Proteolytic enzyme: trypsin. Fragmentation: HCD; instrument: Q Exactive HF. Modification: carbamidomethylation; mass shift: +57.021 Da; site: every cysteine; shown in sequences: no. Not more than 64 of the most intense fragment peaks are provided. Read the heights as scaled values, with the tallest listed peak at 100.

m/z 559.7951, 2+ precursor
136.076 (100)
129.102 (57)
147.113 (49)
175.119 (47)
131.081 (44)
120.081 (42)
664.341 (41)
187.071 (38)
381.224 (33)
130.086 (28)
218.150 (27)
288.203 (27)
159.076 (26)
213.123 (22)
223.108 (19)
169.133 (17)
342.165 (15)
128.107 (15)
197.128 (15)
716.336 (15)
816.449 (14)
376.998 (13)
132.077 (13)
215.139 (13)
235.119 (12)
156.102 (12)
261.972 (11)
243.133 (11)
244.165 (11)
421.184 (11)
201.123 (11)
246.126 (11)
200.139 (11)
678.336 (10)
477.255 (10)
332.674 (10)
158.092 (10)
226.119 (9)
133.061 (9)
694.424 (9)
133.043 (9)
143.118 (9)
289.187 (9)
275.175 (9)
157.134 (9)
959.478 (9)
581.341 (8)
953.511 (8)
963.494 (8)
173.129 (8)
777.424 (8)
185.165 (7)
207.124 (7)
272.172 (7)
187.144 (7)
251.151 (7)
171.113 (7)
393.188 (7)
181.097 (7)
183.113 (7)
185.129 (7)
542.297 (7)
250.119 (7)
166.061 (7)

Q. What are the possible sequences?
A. (ac)-LGELPADHPK
Match probability: 0.85

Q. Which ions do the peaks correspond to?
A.
a1: 128.11
y1-H2O: 129.10
y1-NH3: 130.09
y1: 147.11
b1: 156.10
a2: 185.13
b2: 213.12
y2: 244.17
y6++: 332.67
b3: 342.17
y3: 381.22
int PADH: 421.18
y6: 664.34
y7: 777.42
y9: 963.49

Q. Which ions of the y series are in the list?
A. y1, y2, y3, y6, y7 and y9.